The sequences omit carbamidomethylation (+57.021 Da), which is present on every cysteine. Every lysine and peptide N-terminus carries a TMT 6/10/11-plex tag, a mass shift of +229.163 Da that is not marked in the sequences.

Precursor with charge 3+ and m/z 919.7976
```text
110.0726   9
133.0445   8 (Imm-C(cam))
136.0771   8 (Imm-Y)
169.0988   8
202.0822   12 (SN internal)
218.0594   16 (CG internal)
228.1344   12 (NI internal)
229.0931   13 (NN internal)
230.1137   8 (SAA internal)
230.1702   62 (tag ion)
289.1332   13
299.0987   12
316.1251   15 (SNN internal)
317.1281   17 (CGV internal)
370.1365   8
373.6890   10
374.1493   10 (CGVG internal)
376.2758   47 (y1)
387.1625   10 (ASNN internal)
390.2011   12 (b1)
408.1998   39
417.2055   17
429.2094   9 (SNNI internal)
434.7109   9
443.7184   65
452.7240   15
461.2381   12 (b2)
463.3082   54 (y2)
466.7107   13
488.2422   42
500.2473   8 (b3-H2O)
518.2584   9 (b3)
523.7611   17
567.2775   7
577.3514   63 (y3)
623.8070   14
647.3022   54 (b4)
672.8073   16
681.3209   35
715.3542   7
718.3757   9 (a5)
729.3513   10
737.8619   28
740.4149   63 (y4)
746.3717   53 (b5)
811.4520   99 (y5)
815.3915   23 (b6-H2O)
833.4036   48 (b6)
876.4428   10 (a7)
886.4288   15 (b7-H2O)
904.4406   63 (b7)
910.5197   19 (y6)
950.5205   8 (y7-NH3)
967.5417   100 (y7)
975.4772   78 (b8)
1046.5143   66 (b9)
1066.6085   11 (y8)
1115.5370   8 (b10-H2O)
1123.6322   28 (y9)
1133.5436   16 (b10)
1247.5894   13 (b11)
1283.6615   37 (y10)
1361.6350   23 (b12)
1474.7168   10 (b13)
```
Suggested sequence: CAGEVSAAASNNICGVGVAYNSK [0.99]
Calculated monoisotopic mass: 2756.3627 Da
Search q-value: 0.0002
Source protein: Neuroendocrine convertase 2 (Pcsk2, P28841)
Position in protein: 211-233
Measured neutral mass: 2756.371 Da
Order taken from the database: none

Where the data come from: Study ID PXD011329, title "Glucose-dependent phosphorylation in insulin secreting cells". The sample was obtained from Rattus norvegicus. Recorded for this sample: strain: INS-1E; material: cell lysate; medium: Krebs-Ringer bicarbonate HEPES buffer; extract: TiO2 phosphopeptide-enriched; multiplexed conditions: high glucose 16.7 mM and low glucose 2.5 mM at 5, 30 and 60 min. The enzyme used for digestion was trypsin. The data come from LTQ Orbitrap Elite.